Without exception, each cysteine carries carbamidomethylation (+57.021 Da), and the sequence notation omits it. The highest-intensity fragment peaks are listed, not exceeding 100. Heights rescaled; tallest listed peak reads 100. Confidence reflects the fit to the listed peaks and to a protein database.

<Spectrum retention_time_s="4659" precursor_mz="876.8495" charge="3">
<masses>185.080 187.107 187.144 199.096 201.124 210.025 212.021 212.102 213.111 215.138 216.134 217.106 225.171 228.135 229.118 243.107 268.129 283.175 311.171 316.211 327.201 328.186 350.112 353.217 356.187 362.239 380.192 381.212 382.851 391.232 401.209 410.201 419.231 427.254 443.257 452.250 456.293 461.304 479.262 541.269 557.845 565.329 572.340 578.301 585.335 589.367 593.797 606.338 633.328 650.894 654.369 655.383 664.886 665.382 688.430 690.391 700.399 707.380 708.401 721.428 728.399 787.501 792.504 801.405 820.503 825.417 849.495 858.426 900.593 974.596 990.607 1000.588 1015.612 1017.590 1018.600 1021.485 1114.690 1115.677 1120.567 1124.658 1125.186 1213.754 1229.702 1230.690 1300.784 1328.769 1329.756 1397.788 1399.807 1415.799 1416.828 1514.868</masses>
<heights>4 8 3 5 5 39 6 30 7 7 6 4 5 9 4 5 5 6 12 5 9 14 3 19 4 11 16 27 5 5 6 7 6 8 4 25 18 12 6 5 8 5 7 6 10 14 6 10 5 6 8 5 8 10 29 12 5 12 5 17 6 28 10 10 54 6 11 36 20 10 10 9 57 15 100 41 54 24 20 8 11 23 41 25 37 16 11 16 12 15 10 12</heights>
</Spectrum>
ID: LN(-nh3)GIALRVPTPNVSVVDLVVQVSKK
How sure: 50%
Observed mass: 2627.527 Da
Assigned peaks:
- int. VS, 187.107
- int. DL-CO, 201.124
- int. PN, 212.102
- int. SK, 216.134
- int. VQ, 228.135
- int. DL, 229.118
- b3, 268.129
- int. PNV, 311.171
- int. VVQ, 327.201
- int. VDL, 328.186
- a4, 353.217
- y3, 362.239
- b4, 381.212
- int. PTPN, 410.201
- int. VVDL, 427.254
- int. QVSK, 443.257
- b5, 452.250
- y4, 461.304
- y10²⁺, 557.845
- b6, 565.329
- y5-NH3, 572.340
- y5, 589.367
- y12²⁺, 650.894
- b13²⁺, 664.886
- b13²⁺ 13C, 665.382
- y6, 688.430
- b14²⁺, 708.401
- b7, 721.428
- y7, 787.501
- a8, 792.504
- b8, 820.503
- y8, 900.593
- a10, 990.607
- b10-H2O, 1000.588
- y9, 1015.612
- b10, 1018.600
- y10, 1114.690
- y11, 1213.754
- b12, 1229.702
- y12, 1300.784
- b13, 1328.769
- b14-H2O, 1397.788
- b14, 1415.799
- b15, 1514.868

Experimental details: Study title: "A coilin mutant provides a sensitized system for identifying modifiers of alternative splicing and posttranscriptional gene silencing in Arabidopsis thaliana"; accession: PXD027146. Sample organism: Arabidopsis thaliana. Conditions of this sample: strain: Col-0; material: seedlings; time: 2 weeks old. The peptides result from digestion with trypsin. Fragmentation by HCD; spectra measured on Q Exactive.